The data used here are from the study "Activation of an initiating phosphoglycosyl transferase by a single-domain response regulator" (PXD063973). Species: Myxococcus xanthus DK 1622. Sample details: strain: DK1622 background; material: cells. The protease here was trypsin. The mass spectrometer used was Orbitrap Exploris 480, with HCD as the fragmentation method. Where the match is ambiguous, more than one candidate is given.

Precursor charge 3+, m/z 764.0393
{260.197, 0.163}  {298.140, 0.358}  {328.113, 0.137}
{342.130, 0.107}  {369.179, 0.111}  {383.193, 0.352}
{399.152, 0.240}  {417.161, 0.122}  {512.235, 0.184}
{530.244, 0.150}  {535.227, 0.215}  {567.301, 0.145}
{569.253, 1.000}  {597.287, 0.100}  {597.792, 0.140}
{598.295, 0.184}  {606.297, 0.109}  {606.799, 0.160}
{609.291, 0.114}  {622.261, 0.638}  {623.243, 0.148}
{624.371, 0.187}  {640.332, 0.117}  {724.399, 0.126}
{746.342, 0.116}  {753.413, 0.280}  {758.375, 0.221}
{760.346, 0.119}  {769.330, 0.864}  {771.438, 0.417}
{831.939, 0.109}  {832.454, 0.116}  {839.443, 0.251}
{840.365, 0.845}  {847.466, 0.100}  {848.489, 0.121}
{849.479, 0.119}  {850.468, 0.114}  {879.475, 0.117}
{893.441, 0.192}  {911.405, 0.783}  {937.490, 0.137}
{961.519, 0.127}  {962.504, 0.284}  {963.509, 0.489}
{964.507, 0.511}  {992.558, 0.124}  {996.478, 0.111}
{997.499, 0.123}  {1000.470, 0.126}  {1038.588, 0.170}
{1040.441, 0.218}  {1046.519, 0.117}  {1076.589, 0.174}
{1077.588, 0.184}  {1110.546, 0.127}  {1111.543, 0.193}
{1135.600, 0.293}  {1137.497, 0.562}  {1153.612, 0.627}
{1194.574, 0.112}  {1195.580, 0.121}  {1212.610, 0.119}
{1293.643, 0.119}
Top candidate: ESEALKLPGLDPEAAFSC(cam)AER, probability 99%
PTMs: carbamidomethylation on C18 | Monoisotopic mass: 2289.0947 Da | Bonds covered: 11 of 20 | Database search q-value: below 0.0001 | From protein: Peptidase, M50 family (MXAN_6305, Q1CYU3) | Residues: 365-385 | Measured neutral mass: 2289.096 Da | Order taken from the database: E1-A4, K6-L7, P8-L10, C18-R21
Ion assignments:
* 298.14 = internal-PEA
* 328.11 = b(3)-H2O
* 342.13 = internal-DPE
* 369.18 = internal-PEAA
* 383.19 = internal-PGLD
* 399.15 = b(4)-H2O
* 417.16 = b(4)
* 512.24 = b(5)-H2O
* 530.24 = b(5)
* 535.23 = y(4)
* 569.25 = y(10)++
* 609.29 = internal-PGLDPE
* 622.26 = y(5)
* 640.33 = b(6)-H2O
* 753.41 = b(7)-H2O
* 760.35 = y(14)++
* 769.33 = y(6)
* 840.37 = y(7)
* 850.47 = b(8)-H2O
* 911.41 = y(8)
* 937.49 = y(17)++
* 1038.59 = b(10)
* 1040.44 = y(9)
* 1135.60 = b(11)-H2O
* 1137.50 = y(10)
* 1153.61 = b(11)